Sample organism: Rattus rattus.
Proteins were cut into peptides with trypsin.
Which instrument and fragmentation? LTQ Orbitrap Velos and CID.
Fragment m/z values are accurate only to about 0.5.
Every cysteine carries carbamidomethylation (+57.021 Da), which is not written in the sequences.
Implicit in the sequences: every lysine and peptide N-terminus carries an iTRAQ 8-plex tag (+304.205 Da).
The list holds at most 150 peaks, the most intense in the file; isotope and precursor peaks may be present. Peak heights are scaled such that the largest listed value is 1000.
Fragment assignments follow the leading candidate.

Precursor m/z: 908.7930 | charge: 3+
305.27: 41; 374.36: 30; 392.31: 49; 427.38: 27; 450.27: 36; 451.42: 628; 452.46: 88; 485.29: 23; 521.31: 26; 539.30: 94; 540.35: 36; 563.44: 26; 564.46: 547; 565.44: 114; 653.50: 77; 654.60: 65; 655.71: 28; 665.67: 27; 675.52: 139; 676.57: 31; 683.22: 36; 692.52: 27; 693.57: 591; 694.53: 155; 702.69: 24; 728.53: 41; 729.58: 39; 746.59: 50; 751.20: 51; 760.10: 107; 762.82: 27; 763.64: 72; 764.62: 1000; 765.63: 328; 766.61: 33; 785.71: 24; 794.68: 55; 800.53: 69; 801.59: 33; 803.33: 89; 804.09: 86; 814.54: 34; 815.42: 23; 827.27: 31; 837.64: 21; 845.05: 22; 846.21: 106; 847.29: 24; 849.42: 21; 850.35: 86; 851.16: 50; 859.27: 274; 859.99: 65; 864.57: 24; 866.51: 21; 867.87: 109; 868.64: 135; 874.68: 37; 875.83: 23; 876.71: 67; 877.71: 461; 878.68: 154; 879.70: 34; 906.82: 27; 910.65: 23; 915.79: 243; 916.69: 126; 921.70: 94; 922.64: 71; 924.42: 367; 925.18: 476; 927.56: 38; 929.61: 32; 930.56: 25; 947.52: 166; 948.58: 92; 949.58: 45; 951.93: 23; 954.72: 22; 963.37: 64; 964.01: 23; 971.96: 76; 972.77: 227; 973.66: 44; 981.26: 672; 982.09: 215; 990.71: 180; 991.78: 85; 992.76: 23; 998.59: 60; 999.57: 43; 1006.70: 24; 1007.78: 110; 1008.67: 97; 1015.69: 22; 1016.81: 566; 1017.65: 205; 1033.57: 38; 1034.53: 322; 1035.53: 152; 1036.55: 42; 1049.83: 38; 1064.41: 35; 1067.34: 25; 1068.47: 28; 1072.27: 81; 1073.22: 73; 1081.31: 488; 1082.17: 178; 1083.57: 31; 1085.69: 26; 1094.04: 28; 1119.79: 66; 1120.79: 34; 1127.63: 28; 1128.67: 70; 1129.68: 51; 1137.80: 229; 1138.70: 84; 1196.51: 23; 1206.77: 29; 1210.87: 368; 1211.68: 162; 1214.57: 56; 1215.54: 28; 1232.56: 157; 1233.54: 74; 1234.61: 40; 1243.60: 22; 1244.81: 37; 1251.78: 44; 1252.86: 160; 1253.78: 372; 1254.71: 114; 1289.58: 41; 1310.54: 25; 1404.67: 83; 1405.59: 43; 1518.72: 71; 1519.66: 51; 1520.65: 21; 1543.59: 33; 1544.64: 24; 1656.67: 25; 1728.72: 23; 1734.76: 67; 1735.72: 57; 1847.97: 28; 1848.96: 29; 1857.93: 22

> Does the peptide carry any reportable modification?
Yes, the peptide carries oxidation on M4 and oxidation on M5.

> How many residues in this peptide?
Residues: 19.

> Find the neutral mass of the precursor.
M = (m/z − 1.00728) × 3 = 2723.357 Da.

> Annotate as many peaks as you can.
b1+ 392.31
y1+ 451.42
y1+ isotope 452.46
b2+ 539.30
b2+ isotope 540.35
y2+ 564.46
y2+ isotope 565.44
b3+ 653.50
y3-H2O+ 675.52
y3+ 693.57
y3+ isotope 694.53
y4-H2O+ 746.59
b11++ 760.10
y4+ 764.62
y4+ isotope 765.63
b4+ 800.53
b4+ isotope 801.59
b12++ 803.33
y13++ 846.21
b13++ 867.87
y5+ 877.71
y5+ isotope 878.68
b14-H2O++ 915.79
b14++ 924.42
b5+ 947.52
b5+ isotope 948.58
y6-H2O+ 972.77
y6-H2O+ isotope 973.66
b15++ 981.26
y6+ 990.71
y6+ isotope 991.78
b16-H2O++ 1007.78
b16++ 1016.81
b6+ 1034.53
b6+ isotope 1035.53
b17-H2O++ 1072.27
b17++ 1081.31
y7+ 1119.79
y7+ isotope 1120.79
b18++ 1137.80
y8+ 1206.77
b8+ 1232.56
b8+ isotope 1233.54
b9+ 1289.58
b10+ 1404.67
b10+ isotope 1405.59
b11+ 1518.72
b11+ isotope 1519.66
b13+ 1734.76
b13+ isotope 1735.72
b14+ 1847.97
b14+ isotope 1848.96

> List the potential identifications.
SFNM[Oxidation]M[Oxidation]SPTGDNSELLAEIK
Certainty: very strong

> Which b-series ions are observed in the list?
b1, b2, b3, b4, b5, b6, b8, b9, b10, b11, b12, b13, b14, b15, b16, b17 and b18.